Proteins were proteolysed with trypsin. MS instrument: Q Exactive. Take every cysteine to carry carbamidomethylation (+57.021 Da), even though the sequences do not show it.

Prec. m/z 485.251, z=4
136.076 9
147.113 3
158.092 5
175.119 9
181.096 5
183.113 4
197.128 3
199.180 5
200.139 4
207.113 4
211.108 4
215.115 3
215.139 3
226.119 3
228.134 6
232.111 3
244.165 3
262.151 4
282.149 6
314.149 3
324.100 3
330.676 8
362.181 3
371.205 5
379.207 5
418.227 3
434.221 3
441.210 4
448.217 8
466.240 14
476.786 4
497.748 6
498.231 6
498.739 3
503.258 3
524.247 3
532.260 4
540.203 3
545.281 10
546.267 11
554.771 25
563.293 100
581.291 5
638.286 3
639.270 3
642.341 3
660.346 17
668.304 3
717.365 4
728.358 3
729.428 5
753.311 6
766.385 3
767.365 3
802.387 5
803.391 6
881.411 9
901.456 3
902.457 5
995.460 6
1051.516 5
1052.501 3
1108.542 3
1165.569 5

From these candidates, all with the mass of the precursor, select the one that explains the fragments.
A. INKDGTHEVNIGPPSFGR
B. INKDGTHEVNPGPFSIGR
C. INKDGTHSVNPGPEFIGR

INKDGTHEVNIGPPSFGR, listed as A.

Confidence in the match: 0.99
Annotation:
* 175.119 = y1
* 379.207 = y3
* 466.240 = y4
* 563.293 = y5
* 282.149 = y5 2+
* 660.346 = y6
* 330.676 = y6 2+
* 717.365 = y7
* 228.134 = b2
* 766.385 = b7
* 448.217 = b8 2+
* 497.748 = b9 2+
* 1108.542 = b10
* 554.771 = b10 2+
* 158.092 = y1-NH3
* 215.115 = y2-NH3
* 362.181 = y3-NH3
* 545.281 = y5-H2O
* 546.267 = y5-NH3
* 642.341 = y6-H2O
* 211.108 = b2-NH3
* 728.358 = b14-NH3 2+
* 200.139 = a2